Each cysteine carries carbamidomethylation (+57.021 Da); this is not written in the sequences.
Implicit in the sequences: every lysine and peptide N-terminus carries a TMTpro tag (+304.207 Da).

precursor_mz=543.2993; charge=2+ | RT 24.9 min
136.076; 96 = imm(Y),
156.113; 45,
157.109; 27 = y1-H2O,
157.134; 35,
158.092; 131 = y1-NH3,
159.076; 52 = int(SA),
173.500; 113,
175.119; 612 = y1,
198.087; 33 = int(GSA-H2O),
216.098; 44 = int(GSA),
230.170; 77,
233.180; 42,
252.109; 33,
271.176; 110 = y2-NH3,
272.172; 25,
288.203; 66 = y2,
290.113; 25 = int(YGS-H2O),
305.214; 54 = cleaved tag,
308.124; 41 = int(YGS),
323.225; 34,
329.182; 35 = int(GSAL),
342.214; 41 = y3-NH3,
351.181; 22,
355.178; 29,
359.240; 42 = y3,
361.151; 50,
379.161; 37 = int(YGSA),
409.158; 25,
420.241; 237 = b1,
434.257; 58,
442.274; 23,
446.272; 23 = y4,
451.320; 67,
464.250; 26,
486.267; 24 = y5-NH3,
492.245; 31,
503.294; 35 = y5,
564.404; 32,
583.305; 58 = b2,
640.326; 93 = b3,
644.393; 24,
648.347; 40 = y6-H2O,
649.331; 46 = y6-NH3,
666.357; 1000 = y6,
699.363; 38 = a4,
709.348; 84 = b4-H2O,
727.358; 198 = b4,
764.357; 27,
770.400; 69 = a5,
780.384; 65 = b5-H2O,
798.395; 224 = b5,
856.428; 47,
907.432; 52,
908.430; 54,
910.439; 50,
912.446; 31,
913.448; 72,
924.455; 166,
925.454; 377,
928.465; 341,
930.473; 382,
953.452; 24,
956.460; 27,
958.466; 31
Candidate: DYGSALR (almost certain, 99%)
Molecular formula: C41[13C]7H77N11[15N]2O15; Monoisotopic mass: 1084.5838 Da; Share of listed intensity explained: 60%; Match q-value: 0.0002; Observed mass: 1084.584 Da; Order taken from the database: none

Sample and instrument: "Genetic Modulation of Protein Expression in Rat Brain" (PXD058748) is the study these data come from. In terms of species, the sample is from Rattus norvegicus. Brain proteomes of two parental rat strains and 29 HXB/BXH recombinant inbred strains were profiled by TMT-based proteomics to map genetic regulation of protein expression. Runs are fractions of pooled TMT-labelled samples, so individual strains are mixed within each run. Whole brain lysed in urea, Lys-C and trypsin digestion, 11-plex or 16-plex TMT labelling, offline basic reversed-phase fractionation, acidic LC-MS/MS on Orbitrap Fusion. Sample details: material: whole brain. Peptides were produced with trypsin as the protease. Acquired on Orbitrap Fusion with HCD.